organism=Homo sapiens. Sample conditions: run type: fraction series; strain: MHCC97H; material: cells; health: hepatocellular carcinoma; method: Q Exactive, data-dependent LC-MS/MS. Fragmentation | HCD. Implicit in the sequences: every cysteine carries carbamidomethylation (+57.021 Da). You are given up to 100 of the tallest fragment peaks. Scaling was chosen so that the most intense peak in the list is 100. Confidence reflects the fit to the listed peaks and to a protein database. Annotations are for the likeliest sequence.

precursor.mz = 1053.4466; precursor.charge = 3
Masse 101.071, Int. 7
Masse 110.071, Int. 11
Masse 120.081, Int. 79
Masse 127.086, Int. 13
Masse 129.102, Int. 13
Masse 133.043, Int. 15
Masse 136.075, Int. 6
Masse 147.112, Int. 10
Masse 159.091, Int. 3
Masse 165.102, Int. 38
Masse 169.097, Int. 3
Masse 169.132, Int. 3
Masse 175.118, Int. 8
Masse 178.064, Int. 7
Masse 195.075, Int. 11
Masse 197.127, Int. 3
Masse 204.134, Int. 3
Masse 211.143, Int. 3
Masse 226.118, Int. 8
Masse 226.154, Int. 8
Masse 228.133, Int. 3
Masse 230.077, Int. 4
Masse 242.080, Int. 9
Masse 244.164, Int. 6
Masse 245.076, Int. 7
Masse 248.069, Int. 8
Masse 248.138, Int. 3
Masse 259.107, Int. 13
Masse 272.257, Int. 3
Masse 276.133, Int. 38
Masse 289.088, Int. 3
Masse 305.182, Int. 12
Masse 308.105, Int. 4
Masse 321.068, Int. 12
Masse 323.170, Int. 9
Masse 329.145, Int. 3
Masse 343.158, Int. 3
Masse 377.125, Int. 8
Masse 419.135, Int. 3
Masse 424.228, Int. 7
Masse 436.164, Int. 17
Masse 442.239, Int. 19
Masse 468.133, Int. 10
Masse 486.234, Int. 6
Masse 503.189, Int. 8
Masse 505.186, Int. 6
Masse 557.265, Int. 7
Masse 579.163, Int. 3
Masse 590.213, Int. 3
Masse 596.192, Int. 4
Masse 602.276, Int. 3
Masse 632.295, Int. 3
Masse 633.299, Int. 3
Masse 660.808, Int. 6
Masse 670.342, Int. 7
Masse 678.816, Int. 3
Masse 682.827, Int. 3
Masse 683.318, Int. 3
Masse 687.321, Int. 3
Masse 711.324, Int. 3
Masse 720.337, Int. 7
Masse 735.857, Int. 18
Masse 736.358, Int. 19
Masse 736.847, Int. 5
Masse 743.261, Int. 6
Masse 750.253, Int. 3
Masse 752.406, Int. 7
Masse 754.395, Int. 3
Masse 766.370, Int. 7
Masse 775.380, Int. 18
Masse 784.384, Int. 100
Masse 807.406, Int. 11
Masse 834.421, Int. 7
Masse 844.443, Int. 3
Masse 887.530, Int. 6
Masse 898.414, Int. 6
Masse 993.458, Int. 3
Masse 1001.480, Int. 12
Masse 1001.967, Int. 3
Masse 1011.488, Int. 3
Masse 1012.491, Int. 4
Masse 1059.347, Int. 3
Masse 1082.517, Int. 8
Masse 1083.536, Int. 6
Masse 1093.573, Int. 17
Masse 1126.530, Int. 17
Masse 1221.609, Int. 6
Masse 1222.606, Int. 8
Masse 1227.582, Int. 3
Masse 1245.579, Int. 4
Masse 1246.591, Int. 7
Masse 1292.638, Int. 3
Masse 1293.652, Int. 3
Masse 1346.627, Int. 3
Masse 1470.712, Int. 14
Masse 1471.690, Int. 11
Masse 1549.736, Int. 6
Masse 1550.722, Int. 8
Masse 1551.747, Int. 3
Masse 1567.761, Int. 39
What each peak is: 147.112 y1; 204.134 y2; 305.182 y3; 442.239 y4; 557.265 y5; 670.342 y6; 807.406 y7; 1470.712 y12; 735.857 y12²⁺; 1567.761 y13; 784.384 y13²⁺; 276.133 b2; 436.164 b3; 596.192 b4; 743.261 b5; 129.102 y1-H2O; 424.228 y4-H2O; 1227.582 y10-H2O; 678.816 y11-NH3²⁺; 1549.736 y13-H2O; 1550.722 y13-NH3; 775.380 y13-H2O²⁺; 259.107 b2-NH3; 419.135 b3-NH3; 579.163 b4-NH3; 248.138 a2; 169.132 internal VP-CO; 197.127 internal VP; 226.118 internal PQ; 228.133 internal IN; 230.077 internal ND; 248.069 internal CS; 308.105 internal CF; 321.068 internal CC; 323.170 internal PPQ; 329.145 internal NDV; 343.158 internal IND; 468.133 internal CCF; 486.234 internal PPQY; 503.189 internal CIND; 633.299 internal PPQYF; 101.071 imm. Q; 110.071 imm. H; 120.081 imm. F; 133.043 imm. C(cam); 136.075 imm. Y; 736.358 y12²⁺ M+1
Best candidate: FQCCFCSCINDVPPQYFQHLDHTGK
Posterior probability: 0.99
Formula: C137H196N38O41S4
Calculated monoisotopic mass: 3157.3303 Da
Precursor error: -3.9 ppm
Intensity explained: 64%
Bond coverage: 13 of 24
Species: Homo sapiens
Neutral mass: 3157.318 Da